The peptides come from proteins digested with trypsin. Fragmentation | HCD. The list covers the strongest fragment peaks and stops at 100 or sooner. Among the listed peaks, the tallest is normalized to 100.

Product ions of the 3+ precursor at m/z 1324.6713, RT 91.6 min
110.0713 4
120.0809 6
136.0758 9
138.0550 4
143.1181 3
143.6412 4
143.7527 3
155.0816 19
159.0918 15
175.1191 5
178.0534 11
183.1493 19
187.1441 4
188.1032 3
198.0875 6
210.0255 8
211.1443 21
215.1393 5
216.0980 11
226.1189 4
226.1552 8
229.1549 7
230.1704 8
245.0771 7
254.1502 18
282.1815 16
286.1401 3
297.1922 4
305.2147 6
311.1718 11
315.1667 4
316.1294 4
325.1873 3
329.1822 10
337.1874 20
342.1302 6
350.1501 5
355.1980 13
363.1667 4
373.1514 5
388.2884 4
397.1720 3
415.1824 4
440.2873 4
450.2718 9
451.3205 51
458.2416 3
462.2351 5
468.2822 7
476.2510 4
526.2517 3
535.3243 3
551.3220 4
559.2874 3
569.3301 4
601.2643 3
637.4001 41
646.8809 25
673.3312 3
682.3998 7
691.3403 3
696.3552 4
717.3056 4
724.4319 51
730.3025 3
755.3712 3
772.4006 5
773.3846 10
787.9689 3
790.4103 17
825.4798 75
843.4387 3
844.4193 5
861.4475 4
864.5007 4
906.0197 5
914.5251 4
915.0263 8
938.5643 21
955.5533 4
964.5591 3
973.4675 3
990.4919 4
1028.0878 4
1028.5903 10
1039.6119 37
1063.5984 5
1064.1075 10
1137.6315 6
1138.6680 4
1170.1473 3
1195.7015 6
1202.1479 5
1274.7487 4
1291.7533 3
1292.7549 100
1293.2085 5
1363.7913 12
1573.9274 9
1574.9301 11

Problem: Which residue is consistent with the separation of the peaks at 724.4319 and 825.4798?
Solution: Gap of 101.0479 observed, consistent with residue mass 101.0477 for threonine (T).

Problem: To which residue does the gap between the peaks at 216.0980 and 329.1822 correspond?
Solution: Spacing 113.0842 -> leucine or isoleucine (L/I), residue mass 113.0841.

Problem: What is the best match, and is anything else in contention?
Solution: NTIFTNVAETSDGGVYWEGIDEPLAPGVTITSWK[TMTpro]
Estimated confidence: confident, 99%
Lower-ranked matches: none

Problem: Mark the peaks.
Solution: 120.0809 [imm(F)], 136.0758 [imm(Y)], 155.0816 [int PG], 159.0918 [imm(W)], 183.1493 [int PL-CO], 187.1441 [int TI-CO], 188.1032 [a2], 198.0875 [b2-H2O], 211.1443 [int PL], 215.1393 [int TI], 216.0980 [b2], 226.1189 [int APG], 245.0771 [int DE], 254.1502 [int PGV], 282.1815 [int PLA], 286.1401 [int GID], 305.2147 [cleaved tag], 311.1718 [b3-H2O], 315.1667 [int TNV], 316.1294 [int WE], 325.1873 [int APGV], 329.1822 [b3], 342.1302 [int DEP], 350.1501 [int YW], 355.1980 [int PGVT], 363.1667 [int FTN], 373.1514 [int WEG], 415.1824 [int EGID], 451.3205 [y1], 458.2416 [b4-H2O], 462.2351 [int FTNV], 468.2822 [int PGVTI], 476.2510 [b4], 535.3243 [int PLAPGV], 559.2874 [b5-H2O], 569.3301 [int PGVTIT], 637.4001 [y2], 646.8809 [y9²⁺], 673.3312 [b6-H2O], 682.3998 [y10²⁺], 691.3403 [b6], 724.4319 [y3], 772.4006 [b7-H2O], 773.3846 [b7-NH3], 790.4103 [b7], 825.4798 [y4], 843.4387 [b8-H2O], 844.4193 [b8-NH3], 861.4475 [b8], 938.5643 [y5], 973.4675 [b9-NH3], 990.4919 [b9], 1039.6119 [y6], 1195.7015 [y8], 1274.7487 [y9-H2O], 1292.7549 [y9], 1363.7913 [y10], 1573.9274 [y12], 1574.9301 [y12+i]

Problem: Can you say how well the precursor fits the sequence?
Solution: Theoretical m/z = 1324.6673, thus error = +3.0 ppm.

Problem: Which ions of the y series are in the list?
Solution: y1, y2, y3, y4, y5, y6, y8, y9, y10 and y12.